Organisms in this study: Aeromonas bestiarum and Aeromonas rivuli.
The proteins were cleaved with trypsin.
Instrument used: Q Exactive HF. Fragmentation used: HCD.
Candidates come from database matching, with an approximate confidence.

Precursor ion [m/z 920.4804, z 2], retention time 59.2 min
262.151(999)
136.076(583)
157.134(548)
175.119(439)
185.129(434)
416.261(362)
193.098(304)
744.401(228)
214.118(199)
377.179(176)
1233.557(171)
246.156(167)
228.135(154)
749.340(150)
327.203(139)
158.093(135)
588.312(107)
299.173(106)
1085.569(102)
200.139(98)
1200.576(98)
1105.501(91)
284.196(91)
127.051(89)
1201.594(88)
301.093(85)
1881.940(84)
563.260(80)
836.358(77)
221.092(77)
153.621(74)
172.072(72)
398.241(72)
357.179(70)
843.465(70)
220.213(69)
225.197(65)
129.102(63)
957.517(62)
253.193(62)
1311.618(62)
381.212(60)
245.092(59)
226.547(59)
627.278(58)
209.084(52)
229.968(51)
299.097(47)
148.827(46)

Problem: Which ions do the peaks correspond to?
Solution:
ion	m/z
y1+ +R	175.119
y2+ +A	246.156
y4+ +AV	416.261
y6+ +GD	588.312
y8+ +GV	744.401
y9+ +V	843.465
y10+ +N	957.517
y12+ +GA	1085.569
y13+ +D	1200.576
b2+ +AI	185.129
b3+ +V	284.196
b4+ +N	398.241
y1-NH3+	158.093
y14-H2O+	1311.618
b4-NH3+	381.212
a2+	157.134
internal-GVG	214.118
internal-IVN	327.203
internal-NLE	357.179

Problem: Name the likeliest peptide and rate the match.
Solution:
1. AIVNLEDGANVGVGDAVAR, probability 99%

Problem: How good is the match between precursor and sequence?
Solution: m/z (calc) = 920.4816; error = -1.3 ppm.

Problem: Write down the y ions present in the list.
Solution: y1, y2, y4, y6, y8, y9, y10, y12 and y13.

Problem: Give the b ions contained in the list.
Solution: b2, b3 and b4.

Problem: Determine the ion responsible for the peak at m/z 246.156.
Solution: Identity of m/z 246.156: y2+ - the last 2 residues (AR), charge 1+.